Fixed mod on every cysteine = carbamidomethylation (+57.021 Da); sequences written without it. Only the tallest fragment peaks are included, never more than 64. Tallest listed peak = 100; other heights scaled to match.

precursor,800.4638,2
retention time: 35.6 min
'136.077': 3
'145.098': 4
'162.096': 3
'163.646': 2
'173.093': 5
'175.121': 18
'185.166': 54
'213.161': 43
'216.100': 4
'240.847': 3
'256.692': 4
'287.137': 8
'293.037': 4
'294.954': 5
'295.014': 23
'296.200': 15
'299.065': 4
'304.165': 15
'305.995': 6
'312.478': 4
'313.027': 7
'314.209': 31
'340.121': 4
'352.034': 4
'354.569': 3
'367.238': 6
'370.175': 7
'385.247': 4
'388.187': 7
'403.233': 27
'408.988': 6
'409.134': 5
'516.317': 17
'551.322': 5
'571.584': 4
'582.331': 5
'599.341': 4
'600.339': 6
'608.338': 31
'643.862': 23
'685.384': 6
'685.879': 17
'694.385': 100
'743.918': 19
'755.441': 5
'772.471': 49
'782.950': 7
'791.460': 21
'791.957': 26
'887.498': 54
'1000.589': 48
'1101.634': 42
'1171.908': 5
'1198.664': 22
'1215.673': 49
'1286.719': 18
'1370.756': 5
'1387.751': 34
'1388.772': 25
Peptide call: LVTANTIDQKIVER (0.99)
Mass error: +8.7 ppm; Share of listed intensity explained: 86%; Protein's organism: Homo sapiens; Observed mass: 1598.913 Da; Stretches of unproven order: Q9-K10
Assigned peaks:
145.098,internal-TA-28
173.093,internal-TA
175.121,y1
185.166,a2
213.161,b2
216.100,internal-NT
287.137,y2-17
296.200,b3-18
304.165,y2
314.209,b3
367.238,b4-18
385.247,b4
388.187,internal-TANT
403.233,y3
516.317,y4
551.322,y9^2
582.331,b6-18
599.341,b11^2
600.339,b6
608.338,y10^2
643.862,y11^2
685.384,y12-18^2
685.879,y12-17^2
694.385,y12^2
743.918,y13^2
755.441,y6-17
772.471,y6
791.460,precursor-18^2
791.957,precursor-17^2
887.498,y7
1000.589,y8
1101.634,y9
1198.664,y10-17
1215.673,y10
1286.719,y11
1370.756,y12-17
1387.751,y12

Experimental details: The sample was taken from Homo sapiens. Enzymatic digestion was performed using trypsin. Peptides were fragmented with HCD.